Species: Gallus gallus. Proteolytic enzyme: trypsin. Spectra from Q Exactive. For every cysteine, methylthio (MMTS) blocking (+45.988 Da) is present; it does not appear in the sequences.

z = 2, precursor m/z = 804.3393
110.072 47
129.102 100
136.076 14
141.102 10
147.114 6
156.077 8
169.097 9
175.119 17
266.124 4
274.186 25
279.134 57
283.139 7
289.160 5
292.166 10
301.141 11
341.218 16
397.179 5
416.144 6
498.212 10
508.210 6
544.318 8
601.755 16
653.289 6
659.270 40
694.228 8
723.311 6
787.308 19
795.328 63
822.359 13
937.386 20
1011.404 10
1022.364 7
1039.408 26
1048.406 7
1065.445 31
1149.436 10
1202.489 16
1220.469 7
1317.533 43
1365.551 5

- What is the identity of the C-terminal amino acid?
  Arginine, written R.

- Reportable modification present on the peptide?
  No, there is none to report.

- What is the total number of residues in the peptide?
  Residue count: 13.

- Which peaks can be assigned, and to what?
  {"y1 +R": 175.119, "y2 +N": 289.160, "y5 +AAI": 544.318, "y7 +CE": 822.359, "y8 +D": 937.386, "y9 +Q": 1065.445, "y10 +H": 1202.489, "y10++": 601.755, "y11 +Y": 1365.551, "y9-NH3": 1048.406, "p-H2O++": 795.328, "imm H": 110.072, "imm Y": 136.076}

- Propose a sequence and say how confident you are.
  QNYHQDCEAAINR (confidence 0.99)

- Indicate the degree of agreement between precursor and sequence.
  The error is +1.5 ppm relative to the theoretical m/z of 804.3381.

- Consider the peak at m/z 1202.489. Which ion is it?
  The signal at m/z 1202.489 corresponds to y10, namely the last 10 residues (HQDCEAAINR), charge 1+.

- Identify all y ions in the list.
  y1, y2, y5, y7, y8, y9, y10 and y11.

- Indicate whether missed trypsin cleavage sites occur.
  No, none.